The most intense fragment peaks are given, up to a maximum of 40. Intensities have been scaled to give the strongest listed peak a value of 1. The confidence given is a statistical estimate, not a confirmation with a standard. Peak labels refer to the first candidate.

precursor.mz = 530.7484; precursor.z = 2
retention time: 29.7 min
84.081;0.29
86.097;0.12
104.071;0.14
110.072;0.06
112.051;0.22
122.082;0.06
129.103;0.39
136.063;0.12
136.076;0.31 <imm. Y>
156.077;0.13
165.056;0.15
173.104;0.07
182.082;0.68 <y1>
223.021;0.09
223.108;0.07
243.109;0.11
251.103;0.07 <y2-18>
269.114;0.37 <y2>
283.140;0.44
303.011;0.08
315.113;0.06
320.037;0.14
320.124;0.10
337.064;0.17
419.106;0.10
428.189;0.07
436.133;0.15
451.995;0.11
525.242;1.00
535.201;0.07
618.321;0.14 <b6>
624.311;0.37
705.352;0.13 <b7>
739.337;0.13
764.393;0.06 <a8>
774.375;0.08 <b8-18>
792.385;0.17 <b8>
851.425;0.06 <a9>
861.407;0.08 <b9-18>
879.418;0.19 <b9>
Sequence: STRSVSSSSY - 0.90
Modified residues: none | Measured neutral mass: 1059.482 Da

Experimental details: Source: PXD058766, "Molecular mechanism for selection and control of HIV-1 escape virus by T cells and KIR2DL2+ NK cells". Species listed for the study: Homo sapiens and Human immunodeficiency virus 1. Experimental condition: strain: CD4.221-C*12:02; material: B lymphoblastoid cells; treatment: HIV-1 NL4-3 PolV472A infection; genotype: virus Pol V472A mutant; time: 3 days post infection; extract: HLA class I peptides (W6/32 immunoprecipitation); fraction: odd fraction pool. Proteolytic digestion was not part of the sample preparation. Spectra from Q Exactive HF.